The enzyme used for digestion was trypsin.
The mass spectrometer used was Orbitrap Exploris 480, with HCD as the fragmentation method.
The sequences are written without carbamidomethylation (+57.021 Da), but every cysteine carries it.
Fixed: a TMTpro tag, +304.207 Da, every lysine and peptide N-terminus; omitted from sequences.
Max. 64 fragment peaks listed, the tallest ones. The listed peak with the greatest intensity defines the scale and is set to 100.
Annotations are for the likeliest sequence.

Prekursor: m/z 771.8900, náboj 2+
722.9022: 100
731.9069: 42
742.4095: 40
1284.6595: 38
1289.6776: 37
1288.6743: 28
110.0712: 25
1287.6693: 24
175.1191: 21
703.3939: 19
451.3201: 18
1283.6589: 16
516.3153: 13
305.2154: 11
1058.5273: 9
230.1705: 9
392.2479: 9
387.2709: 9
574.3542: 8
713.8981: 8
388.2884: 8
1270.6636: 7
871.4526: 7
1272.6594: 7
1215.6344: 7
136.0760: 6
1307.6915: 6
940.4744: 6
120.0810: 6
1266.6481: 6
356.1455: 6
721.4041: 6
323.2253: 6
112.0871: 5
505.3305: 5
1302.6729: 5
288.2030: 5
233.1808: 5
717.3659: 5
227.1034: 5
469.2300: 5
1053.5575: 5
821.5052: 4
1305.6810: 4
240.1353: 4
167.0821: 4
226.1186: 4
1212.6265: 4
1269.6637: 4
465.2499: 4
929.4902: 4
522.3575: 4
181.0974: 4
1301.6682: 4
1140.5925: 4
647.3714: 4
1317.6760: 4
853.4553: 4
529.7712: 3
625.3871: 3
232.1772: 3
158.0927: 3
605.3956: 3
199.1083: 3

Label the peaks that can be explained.
precursor-H3PO4²⁺ = 722.9022 | y6 = 742.4095 | y1 = 175.1191 | b4-H3PO4 = 703.3939 | y4 = 516.3153 | whole tag = 305.2154 | b7-H3PO4 = 1058.5273 | b1 = 392.2479 | y3 = 387.2709 | b3-H3PO4 = 574.3542 | y7 = 871.4526 | y8-H3PO4 = 940.4744 | internal EPE = 356.1455 | imm(R-NH3) = 112.0871 | b2 = 505.3305 | internal PEEL = 469.2300 | y9-H3PO4 = 1053.5575 | b6-H3PO4 = 929.4902 | y1-NH3 = 158.0927

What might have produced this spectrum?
{"SLS[Phospho]EPEELVR": 0.99}

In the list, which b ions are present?
b1 and b2.

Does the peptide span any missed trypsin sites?
No missed sites.